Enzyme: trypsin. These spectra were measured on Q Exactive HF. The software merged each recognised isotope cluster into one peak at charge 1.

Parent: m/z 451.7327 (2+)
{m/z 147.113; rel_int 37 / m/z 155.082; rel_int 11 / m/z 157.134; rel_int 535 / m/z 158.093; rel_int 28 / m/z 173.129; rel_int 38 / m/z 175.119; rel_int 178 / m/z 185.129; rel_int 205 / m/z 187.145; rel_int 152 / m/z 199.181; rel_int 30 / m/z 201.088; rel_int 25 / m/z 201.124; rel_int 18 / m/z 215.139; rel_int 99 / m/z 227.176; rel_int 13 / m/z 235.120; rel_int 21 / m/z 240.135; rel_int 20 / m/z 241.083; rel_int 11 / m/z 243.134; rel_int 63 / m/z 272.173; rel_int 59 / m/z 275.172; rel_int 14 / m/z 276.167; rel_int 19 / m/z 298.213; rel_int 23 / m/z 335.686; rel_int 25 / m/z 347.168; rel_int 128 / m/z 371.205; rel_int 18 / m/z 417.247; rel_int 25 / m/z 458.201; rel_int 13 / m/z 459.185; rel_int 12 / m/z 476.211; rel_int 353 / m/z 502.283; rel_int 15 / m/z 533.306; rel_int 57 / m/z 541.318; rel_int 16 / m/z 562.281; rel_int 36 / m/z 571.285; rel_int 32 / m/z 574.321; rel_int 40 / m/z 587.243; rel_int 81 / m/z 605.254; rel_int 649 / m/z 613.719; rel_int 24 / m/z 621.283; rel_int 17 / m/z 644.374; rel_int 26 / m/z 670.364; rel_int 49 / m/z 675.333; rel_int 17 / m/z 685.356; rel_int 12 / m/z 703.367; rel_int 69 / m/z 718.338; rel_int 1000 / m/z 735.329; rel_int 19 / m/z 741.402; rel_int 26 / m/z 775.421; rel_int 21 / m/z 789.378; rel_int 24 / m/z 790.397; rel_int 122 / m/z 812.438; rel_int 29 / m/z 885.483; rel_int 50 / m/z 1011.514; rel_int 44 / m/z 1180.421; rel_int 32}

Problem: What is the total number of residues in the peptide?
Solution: Its length is 8 residues.

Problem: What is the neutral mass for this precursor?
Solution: 901.451 Da; that is (m/z − 1.00728) times 2.

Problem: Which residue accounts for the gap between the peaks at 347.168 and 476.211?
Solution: The difference is 129.043, which corresponds to glutamate (E), residue mass 129.043.

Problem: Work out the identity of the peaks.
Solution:
  175.119 y1 +R
  347.168 y3 +GD
  476.211 y4 +E
  605.254 y5 +E
  718.338 y6 +I
  185.129 b2 +AI
  298.213 b3 +I
  158.093 y1-NH3
  458.201 y4-H2O
  459.185 y4-NH3
  587.243 y5-H2O
  157.134 a2
  199.181 internal-II-CO
  215.139 internal-IE-CO
  227.176 internal-II
  243.134 internal-IE

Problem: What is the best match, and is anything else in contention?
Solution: AIIEEGDR
Match confidence: very strong, 99%
Other candidates: -